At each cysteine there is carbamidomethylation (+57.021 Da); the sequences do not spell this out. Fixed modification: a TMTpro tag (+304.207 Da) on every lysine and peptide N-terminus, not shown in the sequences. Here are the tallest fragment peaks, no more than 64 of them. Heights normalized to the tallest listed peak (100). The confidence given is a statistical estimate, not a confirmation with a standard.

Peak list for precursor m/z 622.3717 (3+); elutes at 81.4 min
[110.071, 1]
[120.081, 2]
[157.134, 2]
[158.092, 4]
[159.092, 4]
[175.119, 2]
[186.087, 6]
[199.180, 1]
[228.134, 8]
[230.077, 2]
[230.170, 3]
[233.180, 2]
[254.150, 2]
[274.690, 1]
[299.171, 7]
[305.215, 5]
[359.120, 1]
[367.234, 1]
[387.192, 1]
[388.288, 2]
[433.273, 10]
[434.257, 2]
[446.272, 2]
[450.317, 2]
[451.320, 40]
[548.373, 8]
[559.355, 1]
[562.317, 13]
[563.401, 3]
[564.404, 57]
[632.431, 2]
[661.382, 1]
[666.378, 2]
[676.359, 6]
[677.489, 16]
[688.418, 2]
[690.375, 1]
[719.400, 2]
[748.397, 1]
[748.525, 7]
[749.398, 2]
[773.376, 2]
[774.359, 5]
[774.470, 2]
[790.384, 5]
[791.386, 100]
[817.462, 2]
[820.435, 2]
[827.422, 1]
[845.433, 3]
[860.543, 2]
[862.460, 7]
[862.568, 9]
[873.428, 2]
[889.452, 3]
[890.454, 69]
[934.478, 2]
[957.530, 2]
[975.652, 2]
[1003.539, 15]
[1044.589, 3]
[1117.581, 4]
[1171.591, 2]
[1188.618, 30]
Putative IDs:
  QENDVINAILK, 0.99
Monoisotopic mass: 1864.0915 Da
Error: +0.9 ppm
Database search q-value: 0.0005
Protein: Ral GTPase-activating protein subunit alpha-1 (Ralgapa1, O55007)
Position in protein: 1716-1726
Measured neutral mass: 1864.093 Da
Annotated peaks: y1 = 451.320 | y2 = 564.404 | y3 = 677.489 | y4 = 748.525 | y5 = 862.568 | y6 = 975.652 | b1 = 433.273 | b2 = 562.317 | b3 = 676.359 | b4 = 791.386 | b5 = 890.454 | b6 = 1003.539 | b7 = 1117.581 | b8 = 1188.618 | b4-H2O = 773.376 | b4-NH3 = 774.359 | b5-NH3 = 873.428 | b8-NH3 = 1171.591 | a5 = 862.460 | int. NA-CO = 158.092 | int. NA = 186.087 | int. IN = 228.134 | int. ND = 230.077 | int. INA = 299.171 | int. END = 359.120 | cleaved tag = 305.215

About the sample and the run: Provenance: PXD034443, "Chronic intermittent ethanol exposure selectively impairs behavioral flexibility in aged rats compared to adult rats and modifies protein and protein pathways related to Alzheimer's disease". The sample was taken from Rattus norvegicus. The sample: material: hippocampus; time: aged (70 weeks old at start); tmt mix: ethanol gavage and water gavage rats; fraction: 4. Protease for the digest: trypsin. The mass spectrometer was Q Exactive HF.